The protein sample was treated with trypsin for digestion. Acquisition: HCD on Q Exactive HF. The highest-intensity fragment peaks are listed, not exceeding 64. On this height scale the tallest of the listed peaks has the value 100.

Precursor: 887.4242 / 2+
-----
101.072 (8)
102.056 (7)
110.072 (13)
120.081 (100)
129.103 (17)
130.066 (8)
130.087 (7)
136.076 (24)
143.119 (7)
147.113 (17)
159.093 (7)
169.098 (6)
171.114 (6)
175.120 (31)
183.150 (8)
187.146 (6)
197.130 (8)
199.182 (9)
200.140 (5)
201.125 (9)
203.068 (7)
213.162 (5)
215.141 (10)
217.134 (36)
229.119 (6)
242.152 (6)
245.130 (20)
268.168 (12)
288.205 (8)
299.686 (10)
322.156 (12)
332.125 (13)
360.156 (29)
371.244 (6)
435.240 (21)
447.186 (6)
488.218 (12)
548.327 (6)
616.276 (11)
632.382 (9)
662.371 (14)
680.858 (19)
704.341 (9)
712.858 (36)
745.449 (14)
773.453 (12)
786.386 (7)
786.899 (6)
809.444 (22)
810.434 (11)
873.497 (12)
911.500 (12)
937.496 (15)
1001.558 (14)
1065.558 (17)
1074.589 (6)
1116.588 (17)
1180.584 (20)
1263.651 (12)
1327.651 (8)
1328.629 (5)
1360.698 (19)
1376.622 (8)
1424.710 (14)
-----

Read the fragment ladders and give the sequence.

The neutral mass of the precursor (m/z 887.4242, 2+) is 1772.834 Da.

y ions read from the C-terminal end; the starting point is water plus a proton (19.018):
y1 175.120: +156.102 = R
y2 322.156: +147.036 = M(+15.99)
y3 435.240: +113.084 = L/I
y4 548.327: +113.087 = L/I
y5 662.371: +114.044 = N
y6 809.444: +147.073 = F
y7 937.496: +128.052 = Q
y8 1065.558: +128.062 = Q
y9 1180.584: +115.026 = D
y10 1327.651: +147.067 = F
y11 1424.710: +97.059 = P
Last y ion to whole peptide (MH+): 349.13 = perhaps W + Y (order unknown)

b ladder, starting at 1.007 for a proton, read from the N-terminus:
b2 203.068: +202.061 = perhaps A + M, or C + V, or D + S (order unknown)
b4 447.186: +244.118 = perhaps F + P, or L/I + M (order unknown)

Given the precursor mass, the b ion at 203.068 and the y ion at 1424.710 break bonds that are 147.07 apart: F

Partial sequence: <202.061>FPFDQQFNLLM[Oxidation]R. Each L may be isoleucine.

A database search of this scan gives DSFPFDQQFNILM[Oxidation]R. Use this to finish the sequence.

DS accounts for the 202.061 gap (calc. 202.059).
Its calculated mass is 1772.819 Da, and the precursor gives 1772.834.

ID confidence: 99%
What each peak is: 175.12 [y1 +R], 322.16 [y2 +M[Oxidation]], 435.24 [y3 +L], 548.33 [y4 +I], 662.37 [y5 +N], 809.44 [y6 +F], 937.50 [y7 +Q], 1065.56 [y8 +Q], 1180.58 [y9 +D], 1327.65 [y10 +F], 1424.71 [y11 +P], 712.86 [y11^2], 786.39 [y12^2 +F], 203.07 [b2 +DS], 447.19 [b4 +FP], 371.24 [y3-CH4SO], 873.50 [y7-CH4SO], 1001.56 [y8-CH4SO], 1116.59 [y9-CH4SO], 1263.65 [y10-CH4SO], 680.86 [y11-CH4SO^2], 704.34 [y11-NH3^2], 332.13 [b3-H2O], 217.13 [int(FP-CO)], 245.13 [int(FP)], 360.16 [int(PFD)], 488.22 [int(PFDQ)], 616.28 [int(PFDQQ)], 101.07 [immonium Q], 120.08 [immonium F]